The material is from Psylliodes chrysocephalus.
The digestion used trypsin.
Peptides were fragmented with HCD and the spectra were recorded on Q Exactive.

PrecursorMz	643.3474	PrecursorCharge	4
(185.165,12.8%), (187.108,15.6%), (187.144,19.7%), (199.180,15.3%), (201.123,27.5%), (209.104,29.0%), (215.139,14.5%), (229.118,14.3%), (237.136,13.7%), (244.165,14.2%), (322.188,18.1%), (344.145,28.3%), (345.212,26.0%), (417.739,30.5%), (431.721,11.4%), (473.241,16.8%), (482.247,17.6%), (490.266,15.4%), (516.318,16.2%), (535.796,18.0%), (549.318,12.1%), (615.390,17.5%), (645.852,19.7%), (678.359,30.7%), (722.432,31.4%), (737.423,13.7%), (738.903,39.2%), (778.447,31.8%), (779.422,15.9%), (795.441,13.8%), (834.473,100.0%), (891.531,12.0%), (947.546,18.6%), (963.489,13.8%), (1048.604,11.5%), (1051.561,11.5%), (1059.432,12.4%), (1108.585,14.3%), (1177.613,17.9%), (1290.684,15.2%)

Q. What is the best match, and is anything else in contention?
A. AHILNETTTISVLDDIPYTKPTK (0.99)

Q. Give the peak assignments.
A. 187.108 -> int. SV, 187.144 -> int. TI-CO, 201.123 -> int. IS, 209.104 -> b2, 215.139 -> int. TI, 229.118 -> int. LD, 322.188 -> b3, 344.145 -> int. LDD, 345.212 -> y3, 417.739 -> y7^2, 431.721 -> b8-H2O^2, 482.247 -> b9-H2O^2, 490.266 -> int. PYTK, 549.318 -> b5, 645.852 -> y11^2, 678.359 -> b6, 737.423 -> y6, 738.903 -> y13^2, 795.441 -> y14^2, 834.473 -> y7, 947.546 -> y8, 963.489 -> b9-H2O, 1177.613 -> y10, 1290.684 -> y11

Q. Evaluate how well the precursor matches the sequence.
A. The error is -1.3 ppm, given a calculated m/z of 643.3483.

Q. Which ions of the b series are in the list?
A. b2, b3, b5 and b6.

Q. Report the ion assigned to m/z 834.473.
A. The peak at m/z 834.473 comes from y7, that is, the last 7 residues (PYTKPTK), charge 1+.